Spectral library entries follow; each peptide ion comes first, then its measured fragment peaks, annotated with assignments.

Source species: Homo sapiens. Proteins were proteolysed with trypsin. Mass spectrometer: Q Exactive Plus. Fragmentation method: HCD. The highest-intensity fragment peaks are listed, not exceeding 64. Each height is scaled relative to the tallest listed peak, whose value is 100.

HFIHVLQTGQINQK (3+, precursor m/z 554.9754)
101.071 (int. 20) "immonium Q";
110.071 (int. 59) "immonium H";
112.087 (int. 6);
120.081 (int. 100) "immonium F";
121.832 (int. 5);
129.102 (int. 62) "y1-H2O";
130.087 (int. 14) "y1-NH3";
133.729 (int. 7);
136.076 (int. 40);
139.086 (int. 5);
143.118 (int. 8);
145.096 (int. 5);
147.113 (int. 22) "y1";
155.081 (int. 6);
157.133 (int. 7);
158.094 (int. 6);
165.064 (int. 6);
169.133 (int. 8);
175.119 (int. 37);
183.150 (int. 8);
185.164 (int. 8);
191.118 (int. 11);
199.181 (int. 14);
200.140 (int. 13);
201.124 (int. 7);
227.176 (int. 6);
235.122 (int. 7);
240.133 (int. 7);
242.150 (int. 8);
244.166 (int. 6);
249.122 (int. 7);
254.145 (int. 8);
268.142 (int. 16) "b4^2+";
272.173 (int. 7);
285.134 (int. 10) "b2";
317.676 (int. 7) "b5^2+";
355.157 (int. 6);
380.203 (int. 12) "b3-H2O";
389.214 (int. 8) "y3";
398.216 (int. 9) "b3";
426.212 (int. 10);
445.990 (int. 6);
453.209 (int. 8);
499.287 (int. 18);
507.280 (int. 11) "a4";
524.246 (int. 13);
525.305 (int. 7);
535.279 (int. 35) "b4";
536.269 (int. 10);
595.614 (int. 6);
611.331 (int. 7);
625.073 (int. 7);
644.304 (int. 9);
726.304 (int. 18);
747.436 (int. 11) "b6";
788.424 (int. 15) "y7";
791.379 (int. 16);
882.414 (int. 8);
890.371 (int. 7)
ID confidence: 99%

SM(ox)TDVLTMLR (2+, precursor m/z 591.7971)
101.071 (int. 14);
102.055 (int. 15);
110.072 (int. 48);
115.087 (int. 9);
120.081 (int. 100);
129.102 (int. 63);
130.086 (int. 22);
136.039 (int. 15);
136.076 (int. 58);
141.102 (int. 8);
143.081 (int. 12);
143.118 (int. 14);
147.113 (int. 32);
154.050 (int. 49);
157.134 (int. 9);
158.092 (int. 7) "y1-NH3";
159.091 (int. 15);
169.133 (int. 15);
171.076 (int. 13) "b2-CH4SO";
171.113 (int. 10);
173.128 (int. 10);
175.119 (int. 43) "y1";
181.097 (int. 8);
183.113 (int. 10);
183.149 (int. 14);
185.128 (int. 10);
185.165 (int. 13);
187.143 (int. 13);
197.128 (int. 10);
199.106 (int. 8);
199.180 (int. 12);
200.037 (int. 9);
201.124 (int. 32);
211.144 (int. 10);
215.139 (int. 9);
218.048 (int. 10);
226.118 (int. 21);
229.118 (int. 24);
233.164 (int. 10);
235.075 (int. 22) "b2";
244.129 (int. 8);
244.165 (int. 10);
260.196 (int. 8);
286.140 (int. 9);
288.201 (int. 7) "y2";
294.183 (int. 8);
332.196 (int. 9);
339.203 (int. 7);
419.240 (int. 8) "y3";
520.292 (int. 25) "y4";
550.791 (int. 10);
633.376 (int. 39) "y5";
634.371 (int. 10);
684.310 (int. 8);
713.429 (int. 23);
714.424 (int. 13);
732.445 (int. 30) "y6";
783.376 (int. 24);
844.470 (int. 13);
847.476 (int. 24) "y7";
896.466 (int. 11);
930.506 (int. 10) "y8-H2O";
948.521 (int. 50) "y8";
972.512 (int. 10)
ID confidence: 99%

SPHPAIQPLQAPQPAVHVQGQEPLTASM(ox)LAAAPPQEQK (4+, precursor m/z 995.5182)
101.071 (int. 2) "immonium Q";
110.072 (int. 3) "immonium H";
147.113 (int. 2) "y1";
153.066 (int. 2);
183.149 (int. 3) "internal PL-CO";
211.144 (int. 2) "internal PL";
226.119 (int. 6) "internal QP";
233.132 (int. 3);
235.075 (int. 4) "internal SM(ox)";
235.119 (int. 3) "internal PH";
242.114 (int. 3);
294.182 (int. 7);
304.141 (int. 2) "b3-H2O";
322.150 (int. 6) "b3";
323.171 (int. 2) "internal PQP";
339.203 (int. 4) "internal IQP";
348.160 (int. 3) "internal SM(ox)L";
389.149 (int. 4);
410.239 (int. 2) "internal PAIQ";
419.196 (int. 2) "internal ASM(ox)L";
452.206 (int. 5);
490.235 (int. 3) "b5";
535.291 (int. 2) "b10^2+";
547.299 (int. 3);
570.810 (int. 5) "b11^2+";
580.271 (int. 5) "internal PPQEQ";
598.283 (int. 6);
603.327 (int. 3) "b6";
629.326 (int. 8) "y5";
683.366 (int. 2) "b13^2+";
708.370 (int. 7) "y6-H2O";
709.365 (int. 4);
726.378 (int. 100) "y6";
731.382 (int. 7) "b7";
732.884 (int. 3);
797.415 (int. 18) "y7";
868.453 (int. 17) "y8";
875.130 (int. 2);
885.476 (int. 2) "b17^2+";
892.807 (int. 2);
939.489 (int. 15) "y9";
941.511 (int. 3) "b9";
946.484 (int. 3);
956.528 (int. 3);
999.040 (int. 2) "b19^2+";
999.539 (int. 5) "b19^2+ 13C";
1052.572 (int. 5) "y10";
1064.056 (int. 7);
1069.577 (int. 3) "b10";
1091.572 (int. 4) "b21^2+";
1140.617 (int. 9) "b11";
1142.600 (int. 3);
1156.104 (int. 14) "b22^2+";
1169.118 (int. 2);
1171.582 (int. 3);
1247.660 (int. 2);
1261.193 (int. 4);
1261.670 (int. 11);
1311.679 (int. 2) "b25^2+";
1338.692 (int. 2) "b26-NH3^2+";
1347.203 (int. 2) "b26^2+";
1347.715 (int. 5) "b13-H2O";
1365.726 (int. 3) "b13";
1381.729 (int. 3) "b27-H2O^2+"
ID confidence: 99%